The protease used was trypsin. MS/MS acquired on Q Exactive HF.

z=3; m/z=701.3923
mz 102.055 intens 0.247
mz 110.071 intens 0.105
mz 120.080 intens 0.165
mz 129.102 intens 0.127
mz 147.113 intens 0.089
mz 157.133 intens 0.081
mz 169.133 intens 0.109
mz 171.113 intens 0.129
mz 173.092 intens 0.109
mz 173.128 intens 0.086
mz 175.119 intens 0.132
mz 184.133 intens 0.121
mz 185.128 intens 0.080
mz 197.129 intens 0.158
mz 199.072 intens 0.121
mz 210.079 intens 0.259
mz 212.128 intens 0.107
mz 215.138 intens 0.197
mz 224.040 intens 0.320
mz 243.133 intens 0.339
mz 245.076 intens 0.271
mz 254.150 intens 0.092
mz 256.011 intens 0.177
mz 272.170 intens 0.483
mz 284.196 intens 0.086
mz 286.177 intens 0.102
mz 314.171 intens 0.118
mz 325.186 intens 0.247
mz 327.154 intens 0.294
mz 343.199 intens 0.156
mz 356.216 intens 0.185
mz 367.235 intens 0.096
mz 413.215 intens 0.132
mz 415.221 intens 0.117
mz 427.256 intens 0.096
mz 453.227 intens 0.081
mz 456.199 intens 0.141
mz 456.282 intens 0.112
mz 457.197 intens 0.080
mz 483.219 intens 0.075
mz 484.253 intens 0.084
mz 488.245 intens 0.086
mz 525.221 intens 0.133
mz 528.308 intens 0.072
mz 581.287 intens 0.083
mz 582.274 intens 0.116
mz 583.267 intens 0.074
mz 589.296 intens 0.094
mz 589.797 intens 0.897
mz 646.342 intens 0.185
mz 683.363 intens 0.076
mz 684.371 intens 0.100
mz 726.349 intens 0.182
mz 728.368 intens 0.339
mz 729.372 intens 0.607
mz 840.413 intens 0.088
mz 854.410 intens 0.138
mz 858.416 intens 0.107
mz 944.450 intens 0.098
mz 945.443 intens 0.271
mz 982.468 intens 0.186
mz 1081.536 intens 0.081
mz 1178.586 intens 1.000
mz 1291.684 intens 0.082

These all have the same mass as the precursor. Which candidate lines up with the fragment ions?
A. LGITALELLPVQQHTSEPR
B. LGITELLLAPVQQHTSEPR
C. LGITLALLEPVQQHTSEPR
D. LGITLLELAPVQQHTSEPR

Choice A, LGITALELLPVQQHTSEPR. b and y ions matched: 15 for A, 12 for B, 12 for C and 12 for D.

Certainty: 99%
Assigned peaks: 102.055 [immonium E], 110.071 [immonium H], 171.113 [b2], 175.119 [y1], 272.170 [y2], 284.196 [b3], 286.177 [int(ITA)], 314.171 [int(ALE)], 325.186 [int(PVQ)], 343.199 [int(GITA)], 356.216 [int(LEL)], 367.235 [b4-H2O], 415.221 [int(TALE)], 427.256 [int(ALEL)], 456.282 [b5], 483.219 [y8-NH3++], 488.245 [y4], 581.287 [y10-NH3++], 589.296 [y5], 589.797 [y10++], 646.342 [y11++], 726.349 [y6], 854.410 [y7], 982.468 [y8], 1081.536 [y9], 1178.586 [y10], 1291.684 [y11]